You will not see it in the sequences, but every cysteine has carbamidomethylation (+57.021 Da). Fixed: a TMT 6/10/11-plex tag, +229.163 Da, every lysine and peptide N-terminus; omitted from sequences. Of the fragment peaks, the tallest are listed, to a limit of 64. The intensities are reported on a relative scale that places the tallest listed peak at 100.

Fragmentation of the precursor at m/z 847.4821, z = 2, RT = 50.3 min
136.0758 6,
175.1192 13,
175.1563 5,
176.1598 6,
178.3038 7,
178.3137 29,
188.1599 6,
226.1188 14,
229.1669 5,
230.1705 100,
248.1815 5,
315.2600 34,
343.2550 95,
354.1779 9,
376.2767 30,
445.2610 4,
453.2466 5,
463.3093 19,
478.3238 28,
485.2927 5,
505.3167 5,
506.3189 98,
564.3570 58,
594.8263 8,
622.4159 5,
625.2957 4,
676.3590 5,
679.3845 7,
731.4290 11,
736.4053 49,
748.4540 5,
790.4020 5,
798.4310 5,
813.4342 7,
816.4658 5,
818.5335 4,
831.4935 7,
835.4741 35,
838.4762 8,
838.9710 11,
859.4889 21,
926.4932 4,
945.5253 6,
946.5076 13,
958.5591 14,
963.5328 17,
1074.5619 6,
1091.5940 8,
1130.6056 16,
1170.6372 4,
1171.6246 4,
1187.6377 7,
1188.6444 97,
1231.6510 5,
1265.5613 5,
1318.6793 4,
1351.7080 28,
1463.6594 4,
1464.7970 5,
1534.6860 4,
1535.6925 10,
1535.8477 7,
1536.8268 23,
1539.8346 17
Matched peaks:
mz,ion
230.1705,whole tag
506.3189,b2
1188.6444,y9
343.2550,b1
564.3570,y3
736.4053,y5
835.4741,y6
315.2600,a1
376.2767,y1
1351.7080,y10
478.3238,a2
859.4889,b5
463.3093,y2
963.5328,y7
1130.6056,b8
958.5591,b6
226.1188,int(PQ)
946.5076,y7-NH3
731.4290,b4
838.9710,precursor-NH3^2+
354.1779,int(PQQ)
1091.5940,y8
594.8263,y9^2+
838.4762,precursor-H2O^2+
679.3845,y4
831.4935,a5
1074.5619,y8-NH3
136.0758,immonium Y
945.5253,y7-H2O
676.3590,y10^2+
453.2466,int(PQQV)
1231.6510,b9
1171.6246,y9-NH3
1318.6793,b10
625.2957,int(PQQVGD)
1170.6372,y9-H2O
Candidates, best first:
- LYPQQVGDTSK [99%]
Molecular formula: C70[13C]8H126N16[15N]2O23; Bond coverage: 10 of 10; Termini: one end was not made by the enzyme; Stretches of unproven order: none

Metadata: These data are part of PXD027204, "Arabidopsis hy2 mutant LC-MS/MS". Sample from Arabidopsis thaliana. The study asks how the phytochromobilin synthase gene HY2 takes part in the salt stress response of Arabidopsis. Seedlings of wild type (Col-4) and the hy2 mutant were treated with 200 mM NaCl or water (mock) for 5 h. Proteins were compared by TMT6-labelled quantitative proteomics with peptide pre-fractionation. Sample details: strain: Col-4; material: seedlings; genotype: wild type; medium: half-strength Murashige and Skoog, 1% sucrose, agar; fraction: 5. Proteolysis: trypsin. MS instrument: Orbitrap Fusion Lumos | fragmentation: HCD.